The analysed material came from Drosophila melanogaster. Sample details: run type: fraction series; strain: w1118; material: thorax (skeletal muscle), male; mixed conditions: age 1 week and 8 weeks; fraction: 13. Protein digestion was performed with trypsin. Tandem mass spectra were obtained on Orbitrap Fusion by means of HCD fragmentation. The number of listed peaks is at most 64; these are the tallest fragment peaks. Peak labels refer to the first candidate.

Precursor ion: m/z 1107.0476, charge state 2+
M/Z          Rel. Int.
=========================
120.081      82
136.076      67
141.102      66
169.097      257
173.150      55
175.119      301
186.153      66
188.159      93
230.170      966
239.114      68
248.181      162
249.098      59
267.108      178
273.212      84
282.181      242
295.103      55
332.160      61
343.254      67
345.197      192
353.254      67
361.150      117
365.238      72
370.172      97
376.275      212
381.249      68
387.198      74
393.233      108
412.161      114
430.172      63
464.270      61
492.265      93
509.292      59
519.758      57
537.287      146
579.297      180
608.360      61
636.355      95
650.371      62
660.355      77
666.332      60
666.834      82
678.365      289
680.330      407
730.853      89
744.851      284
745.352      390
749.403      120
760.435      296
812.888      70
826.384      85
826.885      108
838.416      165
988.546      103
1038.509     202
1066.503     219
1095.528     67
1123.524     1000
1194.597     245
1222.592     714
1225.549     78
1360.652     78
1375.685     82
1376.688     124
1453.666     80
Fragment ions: 175.119 y(1) +R; 387.198 y(3) +PD; 760.435 y(6) +LLF; 988.546 y(8) +LD; 1375.685 y(12); 393.233 b(1) +[+229.1629]-Y; 537.287 b(3) +GS; 636.355 b(4) +V; 838.416 b(6) +SD; 1225.549 b(10); 1453.666 b(12) +LD; 370.172 y(3)-NH3; 365.238 a(1); 509.292 a(3); 608.360 a(4); 120.081 immonium F; 136.076 immonium Y; 230.170 intact tag; 1376.688 y(12) 13C
What it could be:
- [+229.1629]-YGSVSDTGNDLDLLFPDR (90%)
Mods: a TMT 6/10/11-plex tag on the N-terminus | Calculated monoisotopic mass: 2212.0851 Da | Precursor error: -2.0 ppm | Explained intensity: 29% | Bond coverage: 8 of 17 | Precursor neutral mass: 2212.081 Da | Order not fixed by the main ion series: G2-S3, S5-D6, T7-D10, L11-D12, L13-F15, P16-D17